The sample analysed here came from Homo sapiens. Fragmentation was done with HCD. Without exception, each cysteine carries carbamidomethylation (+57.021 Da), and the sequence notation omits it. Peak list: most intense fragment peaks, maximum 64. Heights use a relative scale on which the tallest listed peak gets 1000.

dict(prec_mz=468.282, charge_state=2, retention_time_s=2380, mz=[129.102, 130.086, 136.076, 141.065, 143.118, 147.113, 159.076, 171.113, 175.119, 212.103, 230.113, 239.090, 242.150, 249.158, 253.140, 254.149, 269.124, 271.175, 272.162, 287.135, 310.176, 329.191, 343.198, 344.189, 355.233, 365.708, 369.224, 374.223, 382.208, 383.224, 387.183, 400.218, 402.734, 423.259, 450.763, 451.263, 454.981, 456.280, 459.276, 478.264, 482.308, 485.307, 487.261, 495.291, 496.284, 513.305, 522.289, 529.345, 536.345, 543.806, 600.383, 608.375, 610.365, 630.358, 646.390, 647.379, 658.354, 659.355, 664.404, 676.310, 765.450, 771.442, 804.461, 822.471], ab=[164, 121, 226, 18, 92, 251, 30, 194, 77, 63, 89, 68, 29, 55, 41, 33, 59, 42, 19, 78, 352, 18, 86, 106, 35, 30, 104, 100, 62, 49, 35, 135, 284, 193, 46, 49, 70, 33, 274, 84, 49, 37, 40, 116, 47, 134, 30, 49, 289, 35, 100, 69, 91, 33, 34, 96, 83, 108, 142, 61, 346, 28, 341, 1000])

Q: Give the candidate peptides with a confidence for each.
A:
1. LGTQLLYK (confidence 0.99)

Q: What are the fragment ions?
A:
mz,ion
129.102,y1-H2O
130.086,y1-NH3
136.076,immonium Y
141.065,internal GT-H2O
143.118,a2
147.113,y1
159.076,internal GT
171.113,b2
212.103,internal TQ-H2O
230.113,internal TQ
242.150,internal QL
254.149,b3-H2O
269.124,internal GTQ-H2O
272.162,b3
287.135,internal GTQ
310.176,y2
343.198,internal TQL
355.233,internal QLL
374.223,y6-H2O++
382.208,b4-H2O
383.224,y6++
400.218,b4
402.734,y7-H2O++
423.259,y3
456.280,internal TQLL
459.276,prec-H2O++
485.307,a5
495.291,b5-H2O
513.305,b5
536.345,y4
608.375,b6-H2O
647.379,y5-NH3
664.404,y5
765.450,y6
771.442,b7-H2O
804.461,y7-H2O
822.471,y7

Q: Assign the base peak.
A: m/z 822.471 is identified as y7, representing the last 7 residues (GTQLLYK), charge 1+.

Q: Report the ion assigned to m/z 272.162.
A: That peak, m/z 272.162, is b3: the first 3 residues (LGT), charge 1+.